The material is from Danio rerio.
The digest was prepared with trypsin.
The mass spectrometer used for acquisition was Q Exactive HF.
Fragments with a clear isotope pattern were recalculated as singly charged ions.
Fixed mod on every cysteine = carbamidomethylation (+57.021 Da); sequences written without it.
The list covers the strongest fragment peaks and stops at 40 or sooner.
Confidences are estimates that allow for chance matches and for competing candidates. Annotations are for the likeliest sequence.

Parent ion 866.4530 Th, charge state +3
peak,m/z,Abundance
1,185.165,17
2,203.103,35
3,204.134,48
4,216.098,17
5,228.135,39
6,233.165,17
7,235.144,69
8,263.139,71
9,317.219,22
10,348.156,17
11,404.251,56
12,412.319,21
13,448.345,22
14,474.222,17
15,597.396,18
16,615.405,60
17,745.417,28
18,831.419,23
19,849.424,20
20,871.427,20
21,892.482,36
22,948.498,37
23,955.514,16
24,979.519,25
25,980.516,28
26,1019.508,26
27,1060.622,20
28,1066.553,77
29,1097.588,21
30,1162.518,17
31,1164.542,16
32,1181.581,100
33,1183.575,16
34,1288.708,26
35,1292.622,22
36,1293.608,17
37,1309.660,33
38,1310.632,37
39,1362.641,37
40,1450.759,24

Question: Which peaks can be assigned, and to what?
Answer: 204.134 (y2 +GK), 317.219 (y3 +L), 404.251 (y4 +S), 745.417 (y7 +NNL), 892.482 (y8 +F), 979.519 (y9 +S), 1066.553 (y10 +S), 1181.581 (y11 +D), 263.139 (b2 +VY), 948.498 (b9), 1288.708 (b12 +LNL), 1164.542 (y11-17), 1292.622 (y12-17), 831.419 (b8-18), 235.144 (a2), 228.135 (internal LN), 980.516 (y9+i)

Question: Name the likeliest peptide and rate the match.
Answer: VYLSADSLVLNLQDSSFNNLSLGK
Est. probability: 0.99
Next best: none close

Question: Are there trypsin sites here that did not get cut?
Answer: No, none.

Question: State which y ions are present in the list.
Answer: y2, y3, y4, y7, y8, y9, y10 and y11.